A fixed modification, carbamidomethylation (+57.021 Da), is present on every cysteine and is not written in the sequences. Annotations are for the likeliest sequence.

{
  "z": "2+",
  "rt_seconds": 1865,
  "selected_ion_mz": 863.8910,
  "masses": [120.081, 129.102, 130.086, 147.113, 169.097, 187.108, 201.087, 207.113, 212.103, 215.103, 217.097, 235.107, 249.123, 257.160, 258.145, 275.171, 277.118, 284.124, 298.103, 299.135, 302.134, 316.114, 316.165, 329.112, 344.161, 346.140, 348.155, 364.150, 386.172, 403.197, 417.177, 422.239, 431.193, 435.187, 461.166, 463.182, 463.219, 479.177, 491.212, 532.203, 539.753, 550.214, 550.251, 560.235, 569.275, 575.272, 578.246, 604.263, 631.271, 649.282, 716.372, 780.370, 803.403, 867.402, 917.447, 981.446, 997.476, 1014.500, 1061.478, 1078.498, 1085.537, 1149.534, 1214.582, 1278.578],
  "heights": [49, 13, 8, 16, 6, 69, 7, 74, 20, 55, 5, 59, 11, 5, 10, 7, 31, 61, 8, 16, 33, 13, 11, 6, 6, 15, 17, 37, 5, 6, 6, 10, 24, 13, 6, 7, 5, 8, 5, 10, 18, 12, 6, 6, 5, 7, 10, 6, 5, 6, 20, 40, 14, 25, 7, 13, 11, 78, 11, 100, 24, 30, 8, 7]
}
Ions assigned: [(147.113, "y1+ +K"), (275.171, "y2+ +Q"), (422.239, "y3+ +F"), (569.275, "y4+ +M[Oxidation]"), (780.370, "y6+ +PN"), (867.402, "y7+ +S"), (981.446, "y8+ +N"), (1078.498, "y9+ +P"), (539.753, "y9++"), (1149.534, "y10+ +A"), (575.272, "y10++"), (1278.578, "y11+ +E"), (215.103, "b2+ +DV"), (302.134, "b3+ +S"), (578.246, "b5+ +FE"), (649.282, "b6+ +A"), (129.102, "y1-H2O+"), (130.086, "y1-NH3+"), (257.160, "y2-H2O+"), (258.145, "y2-NH3+"), (716.372, "y6-CH4SO+"), (803.403, "y7-CH4SO+"), (917.447, "y8-CH4SO+"), (1014.500, "y9-CH4SO+"), (1061.478, "y9-NH3+"), (1085.537, "y10-CH4SO+"), (1214.582, "y11-CH4SO+"), (284.124, "b3-H2O+"), (431.193, "b4-H2O+"), (560.235, "b5-H2O+"), (631.271, "b6-H2O+"), (187.108, "a2+"), (550.251, "a5+"), (169.097, "internal AP"), (201.087, "internal EA"), (207.113, "internal SF-CO"), (212.103, "internal PN"), (217.097, "internal SF-H2O"), (235.107, "internal SF"), (249.123, "internal FE-CO"), (277.118, "internal FE"), (299.135, "internal PNS"), (346.140, "internal SFE-H2O"), (348.155, "internal FEA"), (364.150, "internal SFE"), (435.187, "internal SFEA"), (463.219, "internal VSFE"), (120.081, "immonium F")]
Sequences that fit:
1) DVSFEAPNSPNM[Oxidation]FQK | very high, 99%
PTMs: oxidation on M12
Formula: C75H111N19O26S
Monoisotopic mass: 1725.7668 Da
Protein: Protein-export protein SecB (secB, B6EN68)
Measured neutral mass: 1725.767 Da

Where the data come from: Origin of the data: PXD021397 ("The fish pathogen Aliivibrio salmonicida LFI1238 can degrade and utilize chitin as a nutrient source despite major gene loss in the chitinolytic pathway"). The sample material stems from Aliivibrio salmonicida LFI1238. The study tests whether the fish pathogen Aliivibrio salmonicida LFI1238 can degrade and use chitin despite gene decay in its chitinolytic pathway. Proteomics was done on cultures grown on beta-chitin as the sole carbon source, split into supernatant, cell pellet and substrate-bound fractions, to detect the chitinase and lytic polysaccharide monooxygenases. Cultures in minimal medium with 1% beta-chitin harvested at mid-exponential phase; supernatant, pellet and chitin-bound fractions; BugBuster lysis, TCA precipitation, short SDS-gel cleanup, in-gel trypsin digestion, C18 ZipTip; label-free LC-MS/MS on Q Exactive. Experimental condition: strain: LFI1238; medium: minimal medium with 1% beta-chitin as sole carbon source; time: mid-exponential phase. Enzymatic digestion was performed using trypsin. The measurements used Q Exactive as the mass spectrometer and HCD for fragmentation.